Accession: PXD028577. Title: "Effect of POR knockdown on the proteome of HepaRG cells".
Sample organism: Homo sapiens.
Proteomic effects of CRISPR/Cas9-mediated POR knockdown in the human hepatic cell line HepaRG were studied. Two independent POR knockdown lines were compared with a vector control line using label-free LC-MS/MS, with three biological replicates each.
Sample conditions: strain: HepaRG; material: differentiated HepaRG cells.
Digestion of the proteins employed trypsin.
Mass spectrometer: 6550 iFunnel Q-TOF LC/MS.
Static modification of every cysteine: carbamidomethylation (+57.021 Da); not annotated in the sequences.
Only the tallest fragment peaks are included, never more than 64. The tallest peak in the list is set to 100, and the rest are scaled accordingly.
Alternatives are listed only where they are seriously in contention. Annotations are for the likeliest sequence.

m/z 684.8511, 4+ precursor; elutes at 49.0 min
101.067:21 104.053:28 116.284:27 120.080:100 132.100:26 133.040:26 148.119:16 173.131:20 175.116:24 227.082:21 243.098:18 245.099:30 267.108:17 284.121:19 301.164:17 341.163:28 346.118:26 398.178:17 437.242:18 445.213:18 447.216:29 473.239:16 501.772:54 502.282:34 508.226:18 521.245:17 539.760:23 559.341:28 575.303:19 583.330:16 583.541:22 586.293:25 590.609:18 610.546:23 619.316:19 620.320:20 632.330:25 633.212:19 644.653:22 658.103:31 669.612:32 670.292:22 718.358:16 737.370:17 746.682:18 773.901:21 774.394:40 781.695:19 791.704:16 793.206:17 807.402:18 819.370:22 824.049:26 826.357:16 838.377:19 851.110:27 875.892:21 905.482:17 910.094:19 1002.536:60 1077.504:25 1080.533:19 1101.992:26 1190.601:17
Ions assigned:
- y7, 905.482
- y8, 1002.536
- y8++, 501.772
- y9++, 575.303
- y10++, 632.330
- y12++, 773.901
- b2, 267.108
- b6, 619.316
- b10, 1077.504
- b11, 1190.601
- b13++, 737.370
- b4-H2O, 445.213
- b6-H2O++, 301.164
- internal-CGQ, 346.118
- internal-PWN, 398.178
- immonium M, 104.053
- immonium F, 120.080
- immonium C(cam), 133.040
Ranked matches:
1. HEPVGVCGQIIPWNFPLLM[Oxidation]QAWK - strong, 90%
Chemical formula: C128H190N32O31S2
Calculated monoisotopic mass: 2735.3716 Da
Precursor mass error: +1.3 ppm
Matched intensity: 34%
From protein: Aldehyde dehydrogenase, mitochondrial (ALDH2, P05091)
Position in protein: 173-195